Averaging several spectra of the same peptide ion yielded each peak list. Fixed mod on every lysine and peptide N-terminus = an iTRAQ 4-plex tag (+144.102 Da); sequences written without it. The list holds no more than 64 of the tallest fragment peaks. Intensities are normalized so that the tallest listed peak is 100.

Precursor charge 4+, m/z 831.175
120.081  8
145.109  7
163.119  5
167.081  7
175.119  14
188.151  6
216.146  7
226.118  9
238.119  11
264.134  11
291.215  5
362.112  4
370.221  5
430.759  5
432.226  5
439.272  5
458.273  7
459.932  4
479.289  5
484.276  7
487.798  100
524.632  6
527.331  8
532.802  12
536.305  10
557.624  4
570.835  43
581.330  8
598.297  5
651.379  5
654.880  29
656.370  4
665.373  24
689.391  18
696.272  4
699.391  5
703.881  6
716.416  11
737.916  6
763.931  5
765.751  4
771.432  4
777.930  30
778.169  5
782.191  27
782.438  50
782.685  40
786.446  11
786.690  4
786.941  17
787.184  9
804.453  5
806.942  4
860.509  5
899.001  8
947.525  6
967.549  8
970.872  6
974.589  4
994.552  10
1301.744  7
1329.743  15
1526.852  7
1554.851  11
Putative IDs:
  AATATRPPGPPPAPQPPS[Phospho]PAPS[Phospho]PPPRPALAR (90%)
PTMs: phosphorylation on S18 and phosphorylation on S22 | Bonds covered: 11 of 30 | Residues whose order the peaks leave open: A2-R6, P7-G9, P12-A13, P14-Q15, P16-S22, P24-R26, P27-A30
Fragment assignments:
* 145.109 = cleaved tag
* 175.119 = y1
* 188.151 = a1
* 216.146 = b1
* 226.118 = PQ internal
* 362.112 = PPS[Phospho] internal
* 370.221 = b3-H2O
* 430.759 = y8-NH3(2+)
* 439.272 = y8(2+)
* 479.289 = y9-NH3(2+)
* 484.276 = b9(2+)
* 487.798 = y9(2+)
* 527.331 = y5
* 532.802 = b10(2+)
* 570.835 = y11-H3PO4(2+)
* 581.330 = b11(2+)
* 654.880 = y13-H3PO4(2+)
* 656.370 = b13-H2O(2+)
* 665.373 = b13(2+)
* 699.391 = b6-NH3
* 716.416 = b6
* 777.930 = b15(2+)
* 860.509 = y8-NH3
* 967.549 = b9
* 974.589 = y9
* 1301.744 = a13
* 1329.743 = b13
* 1526.852 = a15
* 1554.851 = b15

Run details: The sample was obtained from Mus musculus. Ion dissociation was performed by HCD.